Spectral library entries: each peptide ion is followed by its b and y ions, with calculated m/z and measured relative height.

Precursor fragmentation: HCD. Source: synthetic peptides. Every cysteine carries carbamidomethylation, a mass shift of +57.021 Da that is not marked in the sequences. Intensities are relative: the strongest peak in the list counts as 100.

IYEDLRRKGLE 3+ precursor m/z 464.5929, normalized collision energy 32
277.155	1	b_2
436.277	26	y_7++
493.791	6	y_8++
558.312	26	y_9++
566.317	1	b_9++
639.844	100	y_10++

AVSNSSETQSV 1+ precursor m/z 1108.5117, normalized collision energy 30
118.086	10	y_1
171.113	38	b_2
205.118	17	y_2
258.145	28	b_3
333.177	40	y_3
372.188	38	b_4
434.225	44	y_4
459.220	100	b_5
546.252	24	b_6
563.267	17	y_5
675.294	59	b_7
776.342	65	b_8
851.374	29	y_8
904.401	35	b_9
938.406	27	y_9
991.433	27	b_10

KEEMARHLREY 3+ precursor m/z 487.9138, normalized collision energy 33
467.225	1	y_3
472.757	2	y_7++
538.277	9	y_8++
580.309	1	y_4
602.798	36	y_9++
667.320	100	y_10++
717.368	4	y_5

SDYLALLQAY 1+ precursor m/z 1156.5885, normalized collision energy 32
182.081	7	y_1
366.130	46	b_3
381.177	5	y_3
479.214	35	b_4
550.251	100	b_5
663.335	62	b_6
776.419	13	b_7
904.477	3	b_8
975.515	5	b_9

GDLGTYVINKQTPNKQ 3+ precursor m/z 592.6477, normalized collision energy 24
147.076	3	y_1
173.056	8	b_2
243.637	1	y_4++
275.171	1	y_2
286.140	8	b_3
343.161	3	b_4
444.209	3	b_5
479.259	3	y_8++
486.267	13	y_4
535.801	8	y_9++
585.336	12	y_10++
587.315	10	y_5
645.838	2	b_12++
666.867	25	y_11++
715.373	2	y_6
717.391	26	y_12++
745.902	100	y_13++
802.444	24	y_14++
957.511	2	y_8
1070.595	2	y_9

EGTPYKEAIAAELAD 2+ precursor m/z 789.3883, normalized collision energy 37
134.045	25	y_1
187.071	17	b_2
205.082	62	y_2
288.119	20	b_3
318.166	13	y_3
403.190	5	b_7++
438.709	25	b_8++
495.251	19	b_9++
530.769	22	b_10++
548.235	9	b_5
566.288	5	b_11++
773.404	51	y_8
805.373	18	b_7
876.410	100	b_8
902.447	11	y_9
989.494	62	b_9
1060.531	38	b_10
1131.568	31	b_11
1193.605	8	y_11
1260.611	30	b_12
1290.658	4	y_12